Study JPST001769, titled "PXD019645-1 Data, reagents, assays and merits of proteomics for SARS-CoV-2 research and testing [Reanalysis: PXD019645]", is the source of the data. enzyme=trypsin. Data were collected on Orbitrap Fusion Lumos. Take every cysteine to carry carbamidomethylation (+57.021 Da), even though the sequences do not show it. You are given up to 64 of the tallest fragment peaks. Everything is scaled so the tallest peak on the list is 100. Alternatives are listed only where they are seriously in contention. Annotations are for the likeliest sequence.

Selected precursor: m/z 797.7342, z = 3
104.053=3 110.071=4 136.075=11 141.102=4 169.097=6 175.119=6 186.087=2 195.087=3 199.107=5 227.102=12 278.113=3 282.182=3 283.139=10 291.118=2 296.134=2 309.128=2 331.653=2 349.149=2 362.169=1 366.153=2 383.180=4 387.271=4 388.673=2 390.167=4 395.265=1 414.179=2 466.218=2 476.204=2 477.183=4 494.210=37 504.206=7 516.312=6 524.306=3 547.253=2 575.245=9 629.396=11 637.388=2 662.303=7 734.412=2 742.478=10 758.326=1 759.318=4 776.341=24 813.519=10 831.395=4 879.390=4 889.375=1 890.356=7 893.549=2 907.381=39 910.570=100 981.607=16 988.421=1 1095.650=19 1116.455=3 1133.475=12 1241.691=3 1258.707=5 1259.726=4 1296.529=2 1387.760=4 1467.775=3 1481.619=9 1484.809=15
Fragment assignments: 104.053 is immonium M | 110.071 is immonium H | 136.075 is immonium Y | 141.102 is int(PA-CO) | 169.097 is int(PA) | 175.119 is y1 | 186.087 is int(GQ) | 195.087 is b2 | 199.107 is int(PE-CO) | 227.102 is int(PE) | 278.113 is int(YN) | 282.182 is int(PAL) | 283.139 is int(GQP) | 291.118 is b3-H2O | 296.134 is b6^2 | 309.128 is b3 | 331.653 is b7^2 | 349.149 is int(YNA) | 366.153 is b4 | 387.271 is y3 | 388.673 is b8^2 | 390.167 is int(PEY) | 395.265 is int(PALL) | 414.179 is int(PANM) | 466.218 is a5 | 476.204 is b5-H2O | 477.183 is b5-NH3 | 494.210 is b5 | 504.206 is int(PEYN) | 516.312 is y4 | 524.306 is int(PALLE) | 575.245 is int(PEYNA) | 629.396 is y5 | 637.388 is int(PALLEL) | 662.303 is b7 | 742.478 is y6 | 758.326 is b8-H2O | 759.318 is b8-NH3 | 776.341 is b8 | 813.519 is y7 | 879.390 is a9 | 889.375 is b9-H2O | 890.356 is b9-NH3 | 893.549 is y8-NH3 | 907.381 is b9 | 910.570 is y8 | 981.607 is y9 | 1095.650 is y10 | 1116.455 is b11-NH3 | 1133.475 is b11 | 1241.691 is y11-NH3 | 1258.707 is y11 | 1296.529 is b12 | 1387.760 is y12 | 1467.775 is y13-NH3 | 1481.619 is b14 | 1484.809 is y13
Candidate: HGNGQPANMPEYNAPALLELVR
Assignment confidence: 99%
Lower-ranked matches: none
PTMs: none | Formula: C104H163N31O32S | Calculated mass: 2390.1801 Da | Error: +0.3 ppm | Explained intensity: 96% | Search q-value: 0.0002 | Neutral mass: 2390.181 Da | Order not shown by the fragments: H1-G2, L20-V21